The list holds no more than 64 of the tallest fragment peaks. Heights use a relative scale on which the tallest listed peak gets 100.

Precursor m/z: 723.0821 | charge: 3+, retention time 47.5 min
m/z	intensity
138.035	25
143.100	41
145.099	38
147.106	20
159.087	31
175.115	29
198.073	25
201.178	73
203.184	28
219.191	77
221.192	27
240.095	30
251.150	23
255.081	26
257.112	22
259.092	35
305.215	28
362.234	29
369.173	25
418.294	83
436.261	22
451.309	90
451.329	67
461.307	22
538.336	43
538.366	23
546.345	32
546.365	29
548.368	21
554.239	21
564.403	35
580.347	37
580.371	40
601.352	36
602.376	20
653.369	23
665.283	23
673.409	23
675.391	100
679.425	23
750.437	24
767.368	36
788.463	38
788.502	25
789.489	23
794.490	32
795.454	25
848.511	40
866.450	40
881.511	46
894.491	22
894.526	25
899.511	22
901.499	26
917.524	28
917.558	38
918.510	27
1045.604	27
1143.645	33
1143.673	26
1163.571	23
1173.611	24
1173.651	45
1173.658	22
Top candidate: [+304.2054]-IQELEQQISTLEK[+304.2054] [0.99]
Mods: an iTRAQ 8-plex tag on the N-terminus and an iTRAQ 8-plex tag on K13 | Molecular formula: C81[13C]14H163N23[15N]2O31 | Calculated mass: 2166.2357 Da | Precursor error: -5.2 ppm | Bonds covered: 9 of 12 | Neutral mass: 2166.224 Da
Marked peaks:
b1	418.294
b2	546.365
y2	580.371
b3	675.391
y4	794.490
y5	881.511
b5-H2O	899.511
b5	917.524
b6	1045.604
b7	1173.651

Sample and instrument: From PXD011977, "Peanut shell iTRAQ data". The biological source of the sample is Arachis hypogaea. Sample conditions: run type: fraction series; material: shell; extract: high-pH reversed-phase peptide fraction; itraq channels: mixed treatment conditions. Protease: trypsin. The mass spectrometer used for acquisition was TripleTOF 5600.